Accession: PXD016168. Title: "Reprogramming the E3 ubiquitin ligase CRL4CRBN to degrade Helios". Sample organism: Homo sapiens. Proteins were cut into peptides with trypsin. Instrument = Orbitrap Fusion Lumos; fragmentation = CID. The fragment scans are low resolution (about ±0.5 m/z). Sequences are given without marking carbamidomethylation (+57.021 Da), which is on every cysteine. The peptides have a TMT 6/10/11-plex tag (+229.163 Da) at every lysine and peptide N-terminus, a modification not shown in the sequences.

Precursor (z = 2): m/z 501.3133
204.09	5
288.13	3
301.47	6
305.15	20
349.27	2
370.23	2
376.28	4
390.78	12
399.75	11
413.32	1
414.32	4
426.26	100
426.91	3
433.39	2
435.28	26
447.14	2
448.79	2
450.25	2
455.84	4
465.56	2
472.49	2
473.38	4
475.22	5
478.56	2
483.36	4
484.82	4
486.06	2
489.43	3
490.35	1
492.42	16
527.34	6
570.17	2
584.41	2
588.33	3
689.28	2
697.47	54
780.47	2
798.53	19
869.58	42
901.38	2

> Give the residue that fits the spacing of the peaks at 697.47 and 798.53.
The step is 101.06; threonine (T) has residue mass 101.05 and matches it.

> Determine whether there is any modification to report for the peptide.
No reportable modification.

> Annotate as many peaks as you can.
204.09 [y2], 305.15 [y3], 475.22 [y5], 588.33 [y6], 414.32 [b2], 527.34 [b3], 584.41 [b4], 697.47 [b5], 798.53 [b6], 869.58 [b7], 288.13 [y3-NH3], 780.47 [b6-H2O], 492.42 [precursor-H2O++]

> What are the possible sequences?
- LAIGITAN (prob. 0.99)